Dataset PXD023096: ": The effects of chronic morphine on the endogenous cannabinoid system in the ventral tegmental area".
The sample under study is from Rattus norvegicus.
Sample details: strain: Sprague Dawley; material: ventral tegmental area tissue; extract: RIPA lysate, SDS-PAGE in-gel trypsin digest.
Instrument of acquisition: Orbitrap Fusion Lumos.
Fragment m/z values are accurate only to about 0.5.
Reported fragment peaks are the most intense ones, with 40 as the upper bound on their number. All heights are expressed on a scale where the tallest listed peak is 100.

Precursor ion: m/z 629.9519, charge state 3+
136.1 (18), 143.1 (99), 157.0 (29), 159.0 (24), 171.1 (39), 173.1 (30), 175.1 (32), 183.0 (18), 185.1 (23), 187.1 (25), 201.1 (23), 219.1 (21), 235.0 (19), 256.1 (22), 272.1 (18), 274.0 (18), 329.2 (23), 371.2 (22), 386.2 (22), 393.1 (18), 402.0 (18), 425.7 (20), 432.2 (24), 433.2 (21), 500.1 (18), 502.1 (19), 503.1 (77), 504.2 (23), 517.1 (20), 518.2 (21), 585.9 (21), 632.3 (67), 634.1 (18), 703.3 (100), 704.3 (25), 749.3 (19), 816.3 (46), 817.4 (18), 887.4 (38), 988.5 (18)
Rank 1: AVCMLS(ph)NTTAIAEAWAR
Probability: 75%
Competing matches: AVCMLSNT(ph)TAIAEAWAR (20%)
Neutral mass: 1886.834 Da
Ion assignments (first sequence): 143.1 a2, 159.0 imm W, 171.1 b2, 175.1 y1, 256.1 b3-H2O, 274.0 b3, 432.2 y3, 503.1 y4, 504.2 y4 iso1, 518.2 b5, 632.3 y5, 703.3 y6, 704.3 y6 iso1, 816.3 y7, 817.4 y7 iso1, 887.4 y8, 988.5 y9